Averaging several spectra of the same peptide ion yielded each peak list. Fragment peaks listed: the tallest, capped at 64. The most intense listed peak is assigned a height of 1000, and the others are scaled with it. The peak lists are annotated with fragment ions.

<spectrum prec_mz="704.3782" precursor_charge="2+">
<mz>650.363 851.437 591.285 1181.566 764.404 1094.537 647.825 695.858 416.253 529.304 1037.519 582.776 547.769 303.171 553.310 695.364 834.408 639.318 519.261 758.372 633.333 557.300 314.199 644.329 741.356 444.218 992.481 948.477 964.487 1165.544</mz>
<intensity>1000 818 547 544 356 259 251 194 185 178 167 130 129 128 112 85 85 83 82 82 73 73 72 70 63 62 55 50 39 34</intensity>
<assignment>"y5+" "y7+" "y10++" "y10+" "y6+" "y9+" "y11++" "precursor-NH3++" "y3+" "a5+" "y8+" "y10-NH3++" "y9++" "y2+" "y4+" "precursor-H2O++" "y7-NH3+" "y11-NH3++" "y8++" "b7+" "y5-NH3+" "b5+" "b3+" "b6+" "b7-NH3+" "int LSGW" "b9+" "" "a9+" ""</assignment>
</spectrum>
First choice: LLSGWSNPHLQR
Assignment confidence: high
Modifications: none | Chemical formula: C63H98N20O17 | Calculated mass: 1406.7419 Da | Explained intensity: 99% | Cleavages seen: 10 of 11 | Residues the ladder does not order: Q11-R12

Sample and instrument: The specimen is from Zea mays. Peptides were fragmented with CID.